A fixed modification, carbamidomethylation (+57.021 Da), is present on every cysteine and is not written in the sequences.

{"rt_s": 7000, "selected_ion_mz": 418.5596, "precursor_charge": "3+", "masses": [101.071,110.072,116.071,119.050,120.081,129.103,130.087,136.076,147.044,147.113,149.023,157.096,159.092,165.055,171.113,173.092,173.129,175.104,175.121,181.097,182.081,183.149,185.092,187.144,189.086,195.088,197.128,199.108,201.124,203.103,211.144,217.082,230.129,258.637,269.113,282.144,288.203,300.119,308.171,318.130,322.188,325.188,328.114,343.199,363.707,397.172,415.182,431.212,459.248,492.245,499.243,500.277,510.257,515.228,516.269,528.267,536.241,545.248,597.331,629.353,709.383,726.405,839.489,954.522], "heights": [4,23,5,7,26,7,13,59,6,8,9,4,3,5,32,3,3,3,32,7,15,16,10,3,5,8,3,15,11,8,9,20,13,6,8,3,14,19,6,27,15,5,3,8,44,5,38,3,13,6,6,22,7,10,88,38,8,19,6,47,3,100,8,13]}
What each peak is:
ion	m/z
y1 +R	175.121
y2 +F	322.188
y3 +H	459.248
y3²⁺	230.129
y4 +G	516.269
y4²⁺	258.637
y5 +L	629.353
y6 +P	726.405
y6²⁺	363.707
y7 +L	839.489
y8 +D	954.522
b2 +PT	199.108
b4 +TD	415.182
b5 +L	528.267
y4-NH3	499.243
y6-NH3	709.383
b2-H2O	181.097
b3-H2O	282.144
b4-H2O	397.172
b5-H2O	510.257
a2	171.113
internal-LP-CO	183.149
internal-TT-H2O	185.092
internal-TD-CO	189.086
internal-GH	195.088
internal-TT	203.103
internal-LP	211.144
internal-TD	217.082
internal-TTD-H2O	300.119
internal-LGH	308.171
internal-TTD	318.130
internal-TTDL	431.212
immonium H	110.072
immonium F	120.081
Possible peptides: {"PTTDLPLGHFR": "99%"}
Mods: none; Elemental formula: C57H88N16O16; Share of listed intensity explained: 72%; Bonds covered: 9 of 10; Neutral mass: 1252.657 Da; Order taken from the database: P1-T2

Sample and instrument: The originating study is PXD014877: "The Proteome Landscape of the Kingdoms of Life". Conditions of this sample: organism: Gallus gallus; fraction: high-pH fraction 7. Proteins were digested with trypsin. Spectra from Q Exactive, fragmentation method HCD.